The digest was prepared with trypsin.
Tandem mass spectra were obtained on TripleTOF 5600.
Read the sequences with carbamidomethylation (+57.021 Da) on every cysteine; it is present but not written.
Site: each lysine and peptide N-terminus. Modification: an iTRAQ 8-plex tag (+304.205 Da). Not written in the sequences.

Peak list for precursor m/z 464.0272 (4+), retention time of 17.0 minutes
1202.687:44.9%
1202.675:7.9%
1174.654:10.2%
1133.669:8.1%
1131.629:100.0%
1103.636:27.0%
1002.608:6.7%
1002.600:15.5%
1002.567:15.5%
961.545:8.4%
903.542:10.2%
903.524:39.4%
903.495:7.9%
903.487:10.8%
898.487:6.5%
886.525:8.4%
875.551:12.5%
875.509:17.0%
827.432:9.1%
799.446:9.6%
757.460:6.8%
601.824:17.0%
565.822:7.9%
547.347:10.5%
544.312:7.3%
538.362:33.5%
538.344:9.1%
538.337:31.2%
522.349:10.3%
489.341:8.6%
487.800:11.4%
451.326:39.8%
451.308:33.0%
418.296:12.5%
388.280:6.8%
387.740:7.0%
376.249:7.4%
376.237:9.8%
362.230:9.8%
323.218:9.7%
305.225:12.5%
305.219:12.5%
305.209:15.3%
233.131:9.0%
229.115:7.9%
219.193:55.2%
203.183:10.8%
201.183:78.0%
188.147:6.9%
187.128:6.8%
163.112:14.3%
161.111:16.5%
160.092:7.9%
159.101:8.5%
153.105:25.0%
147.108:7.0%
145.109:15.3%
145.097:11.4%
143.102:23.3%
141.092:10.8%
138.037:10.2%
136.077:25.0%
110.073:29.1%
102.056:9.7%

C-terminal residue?
It is lysine (K).

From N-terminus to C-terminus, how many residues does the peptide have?
Residue count: 11.

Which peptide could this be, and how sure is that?
IAREEVEALSK
Confidence: confident, 99%
Alternative assignments: none in contention

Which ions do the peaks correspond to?
1131.629	b7
451.326	y1
903.524	b5
1103.636	a7
1002.600	b6
418.296	b1
102.056	immonium E
323.218	b3^2
538.344	y2
489.341	b2
1202.675	b8
387.740	b4^2
757.460	b4-17

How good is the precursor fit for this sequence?
The calculated m/z comes out at 464.0293, for an error of -4.4 ppm.

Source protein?
Cupin type-1 domain-containing protein (Ahy_A06g026466, A0A445CKJ3), residues 250 to 260 (not unique: other genes encoding it, 1).